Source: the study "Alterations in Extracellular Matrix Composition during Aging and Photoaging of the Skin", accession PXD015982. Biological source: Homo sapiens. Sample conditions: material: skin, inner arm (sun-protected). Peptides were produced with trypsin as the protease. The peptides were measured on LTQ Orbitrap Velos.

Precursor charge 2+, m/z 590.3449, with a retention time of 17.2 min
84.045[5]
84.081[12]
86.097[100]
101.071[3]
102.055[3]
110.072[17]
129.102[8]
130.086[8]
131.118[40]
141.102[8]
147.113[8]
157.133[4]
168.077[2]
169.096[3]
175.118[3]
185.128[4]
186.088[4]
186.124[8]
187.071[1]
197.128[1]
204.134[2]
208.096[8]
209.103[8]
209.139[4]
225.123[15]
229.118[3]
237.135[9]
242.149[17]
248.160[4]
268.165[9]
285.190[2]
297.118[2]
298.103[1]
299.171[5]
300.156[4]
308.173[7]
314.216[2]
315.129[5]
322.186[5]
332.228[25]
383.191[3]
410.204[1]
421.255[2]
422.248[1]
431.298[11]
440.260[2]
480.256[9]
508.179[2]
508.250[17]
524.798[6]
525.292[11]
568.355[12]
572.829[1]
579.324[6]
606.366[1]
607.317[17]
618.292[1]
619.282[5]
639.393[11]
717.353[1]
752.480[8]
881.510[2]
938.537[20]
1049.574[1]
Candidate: LQGEIAHVK[+57.0215]K (more likely than not, 75%)
Precursor neutral mass: 1178.675 Da
Assignments: imm(L/I) at 86.097, y(2) at 332.228, y(8) at 938.537, imm(H) at 110.072, b(2) at 242.149, b(2)-NH3 at 225.123, y(4) at 568.355, imm(K-NH3) at 84.081, y(3) at 431.298, y(5) at 639.393, y(9)-NH3++ at 525.292, internal HV at 237.135, y(6) at 752.480, y(1)-NH3 at 130.086, y(1)-H2O at 129.102, internal AH at 209.103, y(1) at 147.113, internal AHV at 308.173, y(9)-H2O++ at 524.798, imm(E-H2O) at 84.045, b(3) at 299.171, internal QGE at 315.129, internal IAH at 322.186, internal IA at 185.128, internal HV-CO at 209.139, internal QG at 186.088, internal GEI at 300.156, internal IA-CO at 157.133, imm(Q) at 101.071, imm(E) at 102.055, internal IAHV at 421.255, y(2)-H2O at 314.216, y(7) at 881.510, internal VK[+57.0215] at 285.190, internal QGE-H2O at 297.118, y(9)-NH3 at 1049.574, internal GE at 187.071, internal HVK[+57.0215] at 422.248, b(4)-H2O at 410.204